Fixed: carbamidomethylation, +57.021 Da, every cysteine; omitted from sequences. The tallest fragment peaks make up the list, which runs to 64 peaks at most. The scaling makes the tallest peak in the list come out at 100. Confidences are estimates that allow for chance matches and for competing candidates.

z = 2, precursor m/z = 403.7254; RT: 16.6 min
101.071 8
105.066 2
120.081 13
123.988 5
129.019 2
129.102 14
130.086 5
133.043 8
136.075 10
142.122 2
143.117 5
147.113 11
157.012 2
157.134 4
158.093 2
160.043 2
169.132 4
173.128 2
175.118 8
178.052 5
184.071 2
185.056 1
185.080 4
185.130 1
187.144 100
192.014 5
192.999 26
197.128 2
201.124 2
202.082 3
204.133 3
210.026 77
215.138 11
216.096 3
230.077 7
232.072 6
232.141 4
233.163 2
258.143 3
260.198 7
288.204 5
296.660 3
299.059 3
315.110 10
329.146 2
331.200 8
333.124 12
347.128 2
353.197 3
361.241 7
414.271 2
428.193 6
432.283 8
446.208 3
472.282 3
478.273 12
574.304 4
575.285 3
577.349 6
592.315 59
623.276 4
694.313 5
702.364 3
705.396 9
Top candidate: TLCATLK (confidence 0.99)
Modified residues: only the fixed ones
Molecular formula: C34H63N9O11S
Error: -0.7 ppm
Cleavages seen: 6 of 6
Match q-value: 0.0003
Source protein: Cyclic-di-AMP phosphodiesterase PgpH (pgpH, P46344)
Residues: 688-694
Fragment matches: 147.11 y1, 260.20 y2, 361.24 y3, 432.28 y4, 592.32 y5, 296.66 y5^2, 705.40 y6, 353.20 y6^2, 215.14 b2, 446.21 b4, 129.10 y1-18, 130.09 y1-17, 414.27 y4-18, 574.30 y5-18, 575.29 y5-17, 197.13 b2-18, 428.19 b4-18, 187.14 a2, 315.11 internal CAT-18, 333.12 internal CAT, 133.04 Imm-C(cam)

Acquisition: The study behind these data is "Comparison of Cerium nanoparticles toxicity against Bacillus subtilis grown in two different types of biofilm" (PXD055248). Taxon: Bacillus subtilis. The protease used was trypsin. The instrument in this experiment was Q Exactive.